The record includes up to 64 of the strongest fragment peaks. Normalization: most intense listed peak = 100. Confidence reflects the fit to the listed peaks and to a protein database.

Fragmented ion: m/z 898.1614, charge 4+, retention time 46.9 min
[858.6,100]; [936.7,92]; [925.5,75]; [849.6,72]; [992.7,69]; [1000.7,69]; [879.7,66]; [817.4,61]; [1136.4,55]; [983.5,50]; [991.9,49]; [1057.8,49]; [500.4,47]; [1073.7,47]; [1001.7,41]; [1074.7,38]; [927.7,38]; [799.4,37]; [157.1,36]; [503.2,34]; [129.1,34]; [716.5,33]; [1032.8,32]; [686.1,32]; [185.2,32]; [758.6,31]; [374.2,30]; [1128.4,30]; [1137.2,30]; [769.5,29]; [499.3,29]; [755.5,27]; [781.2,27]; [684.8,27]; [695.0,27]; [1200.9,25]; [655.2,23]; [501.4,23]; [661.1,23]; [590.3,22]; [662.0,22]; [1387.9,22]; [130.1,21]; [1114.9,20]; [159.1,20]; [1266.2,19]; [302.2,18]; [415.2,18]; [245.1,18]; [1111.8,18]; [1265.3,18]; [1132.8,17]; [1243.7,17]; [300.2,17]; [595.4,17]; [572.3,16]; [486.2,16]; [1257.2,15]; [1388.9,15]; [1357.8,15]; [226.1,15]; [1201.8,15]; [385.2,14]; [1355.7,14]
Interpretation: LADDADDTPM[+15.9949]EESALQNTNNANGIWEEEPKKK
Confidence: 0.99
Calculated monoisotopic mass: 3588.6162 Da
Precursor error: +0.1 ppm
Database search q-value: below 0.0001
Source protein: DNA-directed RNA polymerase I subunit RPA43 (POLR1F, Q3B726)
Protein's organism: Homo sapiens
Neutral mass: 3588.616 Da
Residues whose order the peaks leave open: L1-A2, P9-M10, S13-L15, T18-A21, G23-I24, W25-E26, P29-K32
Identified fragments: {"y4": 500.4, "y6": 758.6, "y8": 1073.7, "y10": 1243.7, "y11": 1357.8, "y15²⁺": 879.7, "y16²⁺": 936.7, "y17²⁺": 1000.7, "y20²⁺": 1136.4, "y21²⁺": 1200.9, "y22²⁺": 1265.3, "y24³⁺": 925.5, "b2": 185.2, "b3": 300.2, "b4": 415.2, "b5": 486.2, "b7": 716.5, "b8": 817.4, "y1-H2O": 129.1, "y3-H2O": 385.2, "b8-H2O": 799.4, "a2": 157.1, "W immonium": 159.1, "y8 13C": 1074.7}

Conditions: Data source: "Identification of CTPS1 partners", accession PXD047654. The sample was obtained from Homo sapiens. Proteolysis was carried out with trypsin. Fragmentation by HCD; spectra measured on Orbitrap Fusion. Fragment masses are of low resolution, good to about 0.5 m/z.